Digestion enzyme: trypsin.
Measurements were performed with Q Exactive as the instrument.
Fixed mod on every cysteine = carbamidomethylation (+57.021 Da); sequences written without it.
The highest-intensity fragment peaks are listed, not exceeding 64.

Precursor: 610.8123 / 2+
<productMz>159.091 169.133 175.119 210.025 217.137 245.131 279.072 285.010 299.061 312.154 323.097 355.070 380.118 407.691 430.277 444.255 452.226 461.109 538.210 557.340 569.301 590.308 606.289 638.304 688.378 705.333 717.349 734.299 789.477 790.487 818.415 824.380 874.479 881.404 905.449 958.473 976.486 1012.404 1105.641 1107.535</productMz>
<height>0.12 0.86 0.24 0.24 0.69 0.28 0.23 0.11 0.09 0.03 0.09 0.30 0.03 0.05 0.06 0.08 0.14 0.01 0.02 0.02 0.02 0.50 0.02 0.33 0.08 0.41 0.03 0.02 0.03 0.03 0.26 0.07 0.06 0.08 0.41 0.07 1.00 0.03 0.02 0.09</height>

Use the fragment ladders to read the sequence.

The precursor is at m/z 610.8123, its charge is 2+, and its neutral mass is 1219.610 Da.

From a start of water plus a proton (19.018), the y ions read from the C-terminal end:
y1 175.119: +156.101 = R
y? 430.277: +255.158 = tentatively R + V, order unknown
y? 590.308: +160.031 = C(+57.02)
y? 705.333: +115.025 = D
y? 818.415: +113.082 = L/I
y? 905.449: +87.034 = S
y? 976.486: +71.037 = A
y? 1107.535: +131.049 = M
From the final y ion to the whole peptide (MH+): 113.08 = L/I

Reading, N- to C-terminus: LMASLDC[gap 255.158]R (unresolved stretches are given as masses). Any L could be I.

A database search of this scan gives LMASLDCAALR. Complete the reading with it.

255.158 = AAL (calculated 255.158)
Calculated mass 1219.605 Da; observed 1219.610 Da.

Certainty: confident
Annotated peaks: {"175.119": "y1", "217.137": "a2", "245.131": "b2", "430.277": "y4", "590.308": "y5", "705.333": "y6", "818.415": "y7", "905.449": "y8", "958.473": "y9-H2O", "976.486": "y9", "1107.535": "y10"}